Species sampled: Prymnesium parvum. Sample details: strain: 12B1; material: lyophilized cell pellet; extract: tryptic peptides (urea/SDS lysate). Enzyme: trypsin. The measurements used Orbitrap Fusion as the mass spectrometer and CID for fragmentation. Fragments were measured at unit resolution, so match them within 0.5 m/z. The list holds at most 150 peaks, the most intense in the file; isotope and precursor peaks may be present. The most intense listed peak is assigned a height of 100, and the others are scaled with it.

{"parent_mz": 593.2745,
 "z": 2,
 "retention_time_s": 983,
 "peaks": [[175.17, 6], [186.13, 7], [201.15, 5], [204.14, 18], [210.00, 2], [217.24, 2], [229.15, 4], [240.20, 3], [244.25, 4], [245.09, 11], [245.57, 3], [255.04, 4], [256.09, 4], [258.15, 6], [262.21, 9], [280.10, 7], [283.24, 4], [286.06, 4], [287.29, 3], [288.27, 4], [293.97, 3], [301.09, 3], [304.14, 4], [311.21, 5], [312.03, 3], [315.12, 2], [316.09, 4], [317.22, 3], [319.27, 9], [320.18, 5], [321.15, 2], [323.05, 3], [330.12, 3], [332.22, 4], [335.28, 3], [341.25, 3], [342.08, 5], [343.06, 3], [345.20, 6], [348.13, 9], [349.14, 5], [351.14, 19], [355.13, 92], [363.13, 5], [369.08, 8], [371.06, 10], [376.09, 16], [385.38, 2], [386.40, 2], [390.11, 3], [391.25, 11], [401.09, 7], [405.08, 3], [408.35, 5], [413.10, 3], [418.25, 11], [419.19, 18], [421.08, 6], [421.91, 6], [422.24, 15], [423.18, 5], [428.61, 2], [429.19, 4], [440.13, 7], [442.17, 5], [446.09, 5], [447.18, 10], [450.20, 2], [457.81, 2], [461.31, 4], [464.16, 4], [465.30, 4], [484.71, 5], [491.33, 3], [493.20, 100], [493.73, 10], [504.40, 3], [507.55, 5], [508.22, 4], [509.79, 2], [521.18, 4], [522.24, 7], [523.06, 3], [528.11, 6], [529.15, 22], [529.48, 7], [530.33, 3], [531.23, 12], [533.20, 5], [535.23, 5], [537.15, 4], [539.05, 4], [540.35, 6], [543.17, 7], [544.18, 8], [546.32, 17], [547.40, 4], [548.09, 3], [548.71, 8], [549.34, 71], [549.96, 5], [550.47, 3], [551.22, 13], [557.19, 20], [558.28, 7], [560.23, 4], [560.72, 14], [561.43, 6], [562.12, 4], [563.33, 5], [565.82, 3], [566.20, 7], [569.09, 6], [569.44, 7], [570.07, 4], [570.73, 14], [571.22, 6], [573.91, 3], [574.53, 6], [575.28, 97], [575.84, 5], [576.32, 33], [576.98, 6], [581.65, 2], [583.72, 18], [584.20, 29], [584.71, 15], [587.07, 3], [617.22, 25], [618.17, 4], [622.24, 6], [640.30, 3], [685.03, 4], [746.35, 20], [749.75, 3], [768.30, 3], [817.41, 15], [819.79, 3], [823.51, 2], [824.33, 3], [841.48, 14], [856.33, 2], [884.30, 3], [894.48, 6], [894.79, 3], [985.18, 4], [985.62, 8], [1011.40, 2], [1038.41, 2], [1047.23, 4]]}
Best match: EAPAAEAQNER, probability 99%
Precursor error: -6.5 ppm
Share of listed intensity explained: 26%
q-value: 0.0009
Species: Prymnesium parvum
Precursor neutral mass: 1184.534 Da
Peptide ends: one end was not made by the enzyme
Order taken from the database: E1-A2, P3-A4
Peak identities:
175.17: y1
304.14: y2
418.25: y3
546.32: y4
617.22: y5
746.35: y6
817.41: y7
493.20: y9++
201.15: b2
440.13: b5
640.30: b7
768.30: b8
1011.40: b10
280.10: b3-H2O
351.14: b4-H2O
422.24: b5-H2O
551.22: b6-H2O
529.15: y10++ or y4-NH3
584.20: precursor-H2O++
423.18: b5-H2O iso1
547.40: y4 iso1
618.17: y5 iso1